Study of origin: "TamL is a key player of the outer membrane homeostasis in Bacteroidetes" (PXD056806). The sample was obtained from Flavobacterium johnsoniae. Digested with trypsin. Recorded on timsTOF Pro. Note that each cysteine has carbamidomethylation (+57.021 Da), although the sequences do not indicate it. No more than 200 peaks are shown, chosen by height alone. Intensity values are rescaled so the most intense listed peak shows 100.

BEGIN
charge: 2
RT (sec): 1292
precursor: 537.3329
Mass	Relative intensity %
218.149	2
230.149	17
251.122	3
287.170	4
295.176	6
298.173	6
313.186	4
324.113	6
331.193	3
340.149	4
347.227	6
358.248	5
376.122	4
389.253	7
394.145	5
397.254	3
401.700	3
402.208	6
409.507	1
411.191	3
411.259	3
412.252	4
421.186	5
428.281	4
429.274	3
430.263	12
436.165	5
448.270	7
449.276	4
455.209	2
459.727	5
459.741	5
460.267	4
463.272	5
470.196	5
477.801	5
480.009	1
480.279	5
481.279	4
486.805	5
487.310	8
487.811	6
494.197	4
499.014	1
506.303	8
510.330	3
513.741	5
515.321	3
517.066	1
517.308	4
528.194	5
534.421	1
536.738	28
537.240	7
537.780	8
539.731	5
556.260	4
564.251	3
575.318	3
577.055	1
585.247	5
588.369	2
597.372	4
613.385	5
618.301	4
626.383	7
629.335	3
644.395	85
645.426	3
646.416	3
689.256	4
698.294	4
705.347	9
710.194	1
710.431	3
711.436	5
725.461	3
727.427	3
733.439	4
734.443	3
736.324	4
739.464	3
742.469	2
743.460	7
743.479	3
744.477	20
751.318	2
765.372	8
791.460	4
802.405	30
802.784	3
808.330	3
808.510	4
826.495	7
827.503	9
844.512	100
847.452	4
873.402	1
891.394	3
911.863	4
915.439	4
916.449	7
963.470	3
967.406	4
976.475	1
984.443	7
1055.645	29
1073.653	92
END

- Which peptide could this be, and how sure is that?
  TKTVPVTLSK
Confidence in the match: 99%

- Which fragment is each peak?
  {"347.227": "y3", "448.270": "y4", "644.395": "y6", "743.460": "y7", "844.512": "y8", "486.805": "y9^2+", "230.149": "b2", "331.193": "b3", "430.263": "b4", "626.383": "b6", "727.427": "b7", "826.495": "y8-H2O", "477.801": "y9-H2O^2+", "313.186": "b3-H2O", "412.252": "b4-H2O", "1073.653": "precursor", "298.173": "int. TVP", "411.259": "int. PVTL", "449.276": "y4 M+1"}

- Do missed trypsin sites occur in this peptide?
  Missed cleavages: 1; C-terminal to K2.

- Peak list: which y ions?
  y3, y4, y6, y7, y8 and y9.

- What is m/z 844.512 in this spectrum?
  The peak at m/z 844.512 is assigned to y8, which represents the last 8 residues (TVPVTLSK), charge 1+.

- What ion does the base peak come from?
  m/z 844.512 is labelled y8, which refers to the last 8 residues (TVPVTLSK), charge 1+.